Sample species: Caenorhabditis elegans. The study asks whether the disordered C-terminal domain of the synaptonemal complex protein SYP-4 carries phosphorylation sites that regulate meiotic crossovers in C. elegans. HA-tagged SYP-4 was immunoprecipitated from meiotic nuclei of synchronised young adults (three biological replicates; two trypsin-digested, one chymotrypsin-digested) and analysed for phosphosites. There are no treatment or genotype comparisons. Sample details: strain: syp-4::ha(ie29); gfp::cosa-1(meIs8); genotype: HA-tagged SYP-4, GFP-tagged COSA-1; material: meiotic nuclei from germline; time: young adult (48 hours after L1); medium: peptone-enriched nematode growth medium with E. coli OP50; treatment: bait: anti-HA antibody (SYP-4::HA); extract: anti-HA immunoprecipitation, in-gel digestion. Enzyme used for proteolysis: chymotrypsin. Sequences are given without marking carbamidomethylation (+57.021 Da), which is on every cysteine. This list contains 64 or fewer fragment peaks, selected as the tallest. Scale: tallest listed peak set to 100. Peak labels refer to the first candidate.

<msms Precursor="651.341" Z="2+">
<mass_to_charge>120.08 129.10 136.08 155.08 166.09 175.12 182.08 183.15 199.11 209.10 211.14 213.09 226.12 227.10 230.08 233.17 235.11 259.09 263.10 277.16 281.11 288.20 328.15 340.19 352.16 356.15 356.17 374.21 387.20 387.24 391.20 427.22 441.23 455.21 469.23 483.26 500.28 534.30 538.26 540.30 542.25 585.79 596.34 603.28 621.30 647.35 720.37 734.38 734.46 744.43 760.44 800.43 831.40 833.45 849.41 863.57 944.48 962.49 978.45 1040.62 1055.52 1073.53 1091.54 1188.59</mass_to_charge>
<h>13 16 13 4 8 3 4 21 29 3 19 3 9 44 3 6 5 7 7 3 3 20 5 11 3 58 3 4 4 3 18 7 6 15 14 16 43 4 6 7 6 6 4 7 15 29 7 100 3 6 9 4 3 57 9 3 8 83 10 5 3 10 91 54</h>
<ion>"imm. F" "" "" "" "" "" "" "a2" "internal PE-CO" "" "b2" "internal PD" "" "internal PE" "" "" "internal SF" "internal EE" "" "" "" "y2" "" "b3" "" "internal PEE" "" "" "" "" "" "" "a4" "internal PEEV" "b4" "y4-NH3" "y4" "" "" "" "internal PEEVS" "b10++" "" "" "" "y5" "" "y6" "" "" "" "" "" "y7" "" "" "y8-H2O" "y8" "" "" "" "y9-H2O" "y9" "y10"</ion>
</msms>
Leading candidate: LPEEVSFPDRL (0.99)
Formula: C59H92N14O19
Calculated mass: 1300.6663 Da
Matched intensity: 77%
Backbone bonds with an ion: 9 of 10
Protein match: Mitochondrial proton/calcium exchanger protein (letm-1, Q9XVM0)
Residues: 364-374
Neutral mass: 1300.667 Da
Order not shown by the fragments: P8-D9